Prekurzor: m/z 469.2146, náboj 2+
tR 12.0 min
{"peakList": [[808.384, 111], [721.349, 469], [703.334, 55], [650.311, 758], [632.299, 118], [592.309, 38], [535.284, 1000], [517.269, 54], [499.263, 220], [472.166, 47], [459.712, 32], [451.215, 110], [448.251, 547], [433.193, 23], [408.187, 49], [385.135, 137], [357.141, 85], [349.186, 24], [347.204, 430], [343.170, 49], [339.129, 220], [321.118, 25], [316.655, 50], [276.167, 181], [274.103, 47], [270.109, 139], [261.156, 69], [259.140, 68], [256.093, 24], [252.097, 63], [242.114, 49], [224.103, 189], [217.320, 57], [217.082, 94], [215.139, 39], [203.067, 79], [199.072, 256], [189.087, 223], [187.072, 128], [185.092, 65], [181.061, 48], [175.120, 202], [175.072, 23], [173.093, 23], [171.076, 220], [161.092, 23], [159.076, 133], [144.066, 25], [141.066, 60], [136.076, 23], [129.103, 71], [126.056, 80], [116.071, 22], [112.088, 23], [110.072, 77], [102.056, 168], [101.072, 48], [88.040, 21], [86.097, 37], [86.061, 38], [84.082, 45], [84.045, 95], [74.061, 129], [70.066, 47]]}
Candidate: ESADSTATR (99%)
Mods: none
Chemical formula: C35H60N12O18
Calculated monoisotopic mass: 936.4149 Da
Precursor mass error: -0.2 ppm
Matched intensity: 73%
Bonds covered: 8 of 8
Source protein: Coiled-coil domain-containing protein 32 (CCDC32, Q9BV29)
Protein's organism: Homo sapiens
Stretches of unproven order: none
Fragment ions: 175.120: y1 | 276.167: y2 | 347.204: y3 | 448.251: y4 | 535.284: y5 | 650.311: y6 | 721.349: y7 | 808.384: y8 | 217.082: b2 | 259.140: y2-NH3 | 517.269: y5-H2O | 632.299: y6-H2O | 316.655: y6-H2O^2 | 703.334: y7-H2O | 199.072: b2-H2O | 270.109: b3-H2O | 385.135: b4-H2O | 472.166: b5-H2O | 102.056: a1 | 189.087: a2 | 141.066: SA-H2O internal | 159.076: SA internal | 173.093: TA internal | 175.072: DS-CO internal | 187.072: AD internal | 203.067: DS internal | 256.093: SAD-H2O internal | 274.103: SAD internal | 74.061: T immonium | 84.045: E-H2O immonium | 88.040: D immonium | 112.088: R-NH3 immonium

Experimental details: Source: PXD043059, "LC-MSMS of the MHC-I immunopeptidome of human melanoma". Biological source: Homo sapiens. The sample: extract: MHC class I immunoprecipitated peptides. Keep in mind that nobody digested this sample with a protease before measuring it. The mass spectrometer used for acquisition was orbitrap.